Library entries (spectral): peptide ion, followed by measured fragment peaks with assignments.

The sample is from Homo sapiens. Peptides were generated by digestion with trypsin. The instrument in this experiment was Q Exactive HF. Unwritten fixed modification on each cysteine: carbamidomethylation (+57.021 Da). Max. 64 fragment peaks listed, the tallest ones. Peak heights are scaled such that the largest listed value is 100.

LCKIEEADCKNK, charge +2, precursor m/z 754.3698
107.725 12
126.055 15
129.102 37 y(1)-H2O
131.118 16
138.055 100
168.065 45
175.119 13
186.076 11
204.087 43
214.940 14
214.960 21
274.092 12
274.121 35 b(2)
289.131 15
515.296 16 b(4)
549.280 16 y(4)
678.424 38
735.341 16 y(6)
864.392 14 y(7)
959.450 12 b(8)
993.423 44 y(8)
1028.437 14
1106.518 35 y(9)
1234.600 38 y(10)
Confidence: very high

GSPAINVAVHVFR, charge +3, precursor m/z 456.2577
96.355 3
99.056 19
110.072 21 imm(H)
117.066 25 a(2)
141.102 59 int(PA-CO)
145.061 25 b(2)
157.133 27 int(AI-CO)
169.097 71 int(PA)
175.119 14 y(1)
184.222 3
185.129 13 int(AI)
186.124 18
214.119 11 a(3)
216.278 4
216.298 4
224.103 5 b(3)-H2O
228.134 24 int(IN)
237.135 3 int(VH)
279.661 13 y(4)++
282.181 13 int(PAI)
285.155 12 int(NVA)
299.172 21 int(AIN)
322.185 19 y(2)
396.224 19 int(PAIN)
398.239 6 int(AINV)
408.236 4
421.255 38 y(3)
467.299 3
471.268 7 y(8)++
495.292 24 int(PAINV)
527.810 6 y(9)++
558.314 75 y(4)
563.332 5 y(10)++
566.327 14 int(PAINVA)
657.384 55 y(5)
665.398 4
728.420 100 y(6)
738.400 4
827.490 32 y(7)
941.535 53 y(8)
952.499 4
953.507 4
1054.610 12 y(9)
Confidence: very high